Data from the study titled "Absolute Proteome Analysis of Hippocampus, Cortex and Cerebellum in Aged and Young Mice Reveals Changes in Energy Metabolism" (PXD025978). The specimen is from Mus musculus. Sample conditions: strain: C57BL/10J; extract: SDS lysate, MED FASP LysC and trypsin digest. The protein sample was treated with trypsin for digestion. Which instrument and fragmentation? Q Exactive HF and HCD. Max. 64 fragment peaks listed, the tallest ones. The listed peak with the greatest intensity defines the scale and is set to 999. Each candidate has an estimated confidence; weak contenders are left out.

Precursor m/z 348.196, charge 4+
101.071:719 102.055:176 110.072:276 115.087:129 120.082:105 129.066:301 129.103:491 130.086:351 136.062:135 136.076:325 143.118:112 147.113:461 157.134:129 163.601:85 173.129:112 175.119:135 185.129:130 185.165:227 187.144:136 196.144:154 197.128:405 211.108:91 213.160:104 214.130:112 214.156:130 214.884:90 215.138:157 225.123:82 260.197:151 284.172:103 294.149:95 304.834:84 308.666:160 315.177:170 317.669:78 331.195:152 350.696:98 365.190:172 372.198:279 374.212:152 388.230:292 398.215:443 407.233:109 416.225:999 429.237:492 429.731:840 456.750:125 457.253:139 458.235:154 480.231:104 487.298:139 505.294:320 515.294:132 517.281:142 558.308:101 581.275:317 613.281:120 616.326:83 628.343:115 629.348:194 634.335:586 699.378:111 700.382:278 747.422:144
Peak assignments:
101.071  imm. Q
102.055  imm. E
129.103  y(1)-H2O
130.086  y(1)-NH3
147.113  y(1)
214.130  b(2)
308.666  y(5)-H2O++
315.177  b(3)
317.669  y(5)++
374.212  y(6)++
388.230  a(4)
398.215  b(4)-H2O
416.225  b(4)
429.237  y(7)-H2O++
429.731  y(7)-NH3++
487.298  a(5)
505.294  y(4)
515.294  b(5)
616.326  y(5)-H2O
634.335  y(5)
747.422  y(6)
Sequences that fit: {"RGTTVQLECRVK": "99%"}
Formula: C57H104N20O18S; Calculated monoisotopic mass: 1388.7558 Da; Intensity explained: 52%; Cleavages seen: 8 of 11; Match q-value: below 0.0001; Protein match: Neurofascin (Nfasc, Q810U3); Position in protein: 535-546; Neutral mass: 1388.755 Da; Stretches of unproven order: R1-G2, C9-V11